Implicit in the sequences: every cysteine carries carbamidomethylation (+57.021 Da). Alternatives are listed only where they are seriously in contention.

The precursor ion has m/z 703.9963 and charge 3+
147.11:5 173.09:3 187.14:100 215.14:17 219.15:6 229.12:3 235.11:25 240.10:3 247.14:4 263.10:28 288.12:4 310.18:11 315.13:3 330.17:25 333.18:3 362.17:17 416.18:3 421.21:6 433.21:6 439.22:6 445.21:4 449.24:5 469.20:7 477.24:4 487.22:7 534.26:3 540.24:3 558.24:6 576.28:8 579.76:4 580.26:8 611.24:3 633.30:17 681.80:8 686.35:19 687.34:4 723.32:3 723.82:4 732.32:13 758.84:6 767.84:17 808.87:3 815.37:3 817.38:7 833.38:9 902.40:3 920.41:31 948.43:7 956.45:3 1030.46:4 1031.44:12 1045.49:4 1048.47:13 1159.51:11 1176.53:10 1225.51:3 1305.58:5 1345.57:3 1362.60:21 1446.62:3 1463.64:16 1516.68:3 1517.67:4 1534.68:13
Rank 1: TIDFVATGEQQSEAGHEYK
Assignment confidence: 99%
PTMs: none
Molecular formula: C91H136N24O34
Calculated monoisotopic mass: 2108.9651 Da
Mass error: +0.9 ppm
Explained intensity: 86%
Bond coverage: 16 of 18
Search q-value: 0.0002
Protein's organism: Segatella baroniae
Neutral mass: 2108.967 Da
Order taken from the database: T1-I2, E13-A14
Assignments:
a2	187.14
y8	920.41
DF internal	263.10
b3	330.17
DF-28 internal	235.11
y12	1362.60
b2	215.14
DFV internal	362.17
y5	633.30
y14^2	767.84
y13	1463.64
y13^2	732.32
y9	1048.47
y9-17	1031.44
y2	310.18
y10-17	1159.51
y10	1176.53
y7	833.38
y4	576.28
y12^2	681.80
y10-17^2	580.26
y17^2	948.43
y15^2	817.38
DFVA internal	433.21
y14-18^2	758.84
y3	439.22
FV-28 internal	219.15
y3-18	421.21
y11	1305.58
y1	147.11
a4	449.24
y9-18	1030.46
b4	477.24
y13-17^2	723.82
y10-18^2	579.76
FV internal	247.14
b15-17	1517.67
b10-17	1045.49
TGE internal	288.12
y12-17	1345.57
ID internal	229.12
y8-18	902.40
y13-18^2	723.32
AT internal	173.09
TGEQ internal	416.18
GEQ internal	315.13
y7-18	815.37
y13-17	1446.62
y15-17^2	808.87

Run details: The sample derives from Segatella baroniae B14. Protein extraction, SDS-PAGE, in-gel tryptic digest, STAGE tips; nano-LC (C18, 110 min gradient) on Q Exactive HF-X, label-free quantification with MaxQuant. The sample: strain: B14; material: cells; medium: M2-B. Enzymatic digestion was performed using trypsin. Spectra were acquired by HCD fragmentation.